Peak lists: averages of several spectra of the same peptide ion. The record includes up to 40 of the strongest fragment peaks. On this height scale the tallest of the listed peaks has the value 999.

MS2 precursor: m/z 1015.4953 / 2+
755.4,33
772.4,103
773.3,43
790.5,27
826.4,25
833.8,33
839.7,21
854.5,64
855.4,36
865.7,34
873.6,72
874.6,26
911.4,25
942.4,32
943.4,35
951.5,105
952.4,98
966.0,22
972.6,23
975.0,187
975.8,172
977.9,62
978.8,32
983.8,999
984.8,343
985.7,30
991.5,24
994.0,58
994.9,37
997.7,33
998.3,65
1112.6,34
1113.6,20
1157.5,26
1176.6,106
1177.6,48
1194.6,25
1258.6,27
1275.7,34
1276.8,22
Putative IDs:
1. NWLM(ox)GHVGM(ox)VTPTEQGLK, 90%
PTMs: oxidation on M4 and oxidation on M9 | Elemental formula: C88H140N24O27S2 | Monoisotopic mass: 2028.9761 Da | Bond coverage: 6 of 17 | From protein: Cytochrome P450 4F1 (Cyp4f1, P33274) | Taxon: Rattus norvegicus
Fragment assignments: 772.4 = y7; 773.3 = y7 isotope; 826.4 = a7; 854.5 = b7; 855.4 = b7 isotope; 873.6 = y8; 874.6 = y8 isotope; 911.4 = b8; 972.6 = y9; 1157.5 = b10; 1176.6 = y11; 1177.6 = y11 isotope; 1258.6 = b11; 1275.7 = y12; 1276.8 = y12 isotope

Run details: Sample: Rattus norvegicus. Fragmentation by CID. Fragment m/z values are accurate only to about 0.5.